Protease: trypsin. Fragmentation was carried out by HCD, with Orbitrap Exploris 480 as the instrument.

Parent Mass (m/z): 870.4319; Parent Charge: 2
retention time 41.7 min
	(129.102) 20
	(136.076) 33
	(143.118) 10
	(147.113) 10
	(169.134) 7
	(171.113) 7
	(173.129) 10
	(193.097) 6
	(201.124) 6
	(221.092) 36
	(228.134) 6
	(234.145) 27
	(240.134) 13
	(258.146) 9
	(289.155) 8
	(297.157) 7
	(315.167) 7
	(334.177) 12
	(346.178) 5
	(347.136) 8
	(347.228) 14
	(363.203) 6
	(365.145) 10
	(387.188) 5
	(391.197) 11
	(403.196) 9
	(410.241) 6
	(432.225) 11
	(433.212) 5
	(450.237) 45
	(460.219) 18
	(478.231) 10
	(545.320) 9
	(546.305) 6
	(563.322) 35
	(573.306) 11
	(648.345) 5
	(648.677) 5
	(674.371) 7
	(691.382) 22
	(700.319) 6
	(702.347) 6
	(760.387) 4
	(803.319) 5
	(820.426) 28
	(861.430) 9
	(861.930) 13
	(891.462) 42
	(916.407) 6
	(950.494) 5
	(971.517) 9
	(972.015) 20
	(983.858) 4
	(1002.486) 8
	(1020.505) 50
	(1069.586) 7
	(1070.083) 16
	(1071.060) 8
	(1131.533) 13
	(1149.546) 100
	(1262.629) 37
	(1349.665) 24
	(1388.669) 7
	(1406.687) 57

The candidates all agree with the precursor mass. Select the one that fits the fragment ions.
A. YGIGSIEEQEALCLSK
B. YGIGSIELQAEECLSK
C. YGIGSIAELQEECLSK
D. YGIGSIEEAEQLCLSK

Answer: D

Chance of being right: 0.99
Peak labels: y1-H2O = 129.102, Imm-Y = 136.076, int GI-CO = 143.118, y1 = 147.113, int GI = 171.113, int SI-CO = 173.129, a2 = 193.097, int SI = 201.124, b2 = 221.092, int GIG = 228.134, y2 = 234.145, int IGS-H2O = 240.134, int IGS = 258.146, int GIGS = 315.167, b3 = 334.177, y3 = 347.228, a4 = 363.203, int GSIE = 387.188, b4 = 391.197, y4-H2O = 432.225, y4-NH3 = 433.212, y4 = 450.237, b5-H2O = 460.219, b5 = 478.231, y5 = 563.322, b6-H2O = 573.306, y6 = 691.382, b7-H2O = 702.347, y14++ = 760.387, y7 = 820.426, precursor-H2O++ = 861.430, precursor-H2O++ isotope = 861.930, y8 = 891.462, y9-H2O = 1002.486, y9 = 1020.505, y10-H2O = 1131.533, y10 = 1149.546, y11 = 1262.629, y12 = 1349.665, y13-H2O = 1388.669, y13 = 1406.687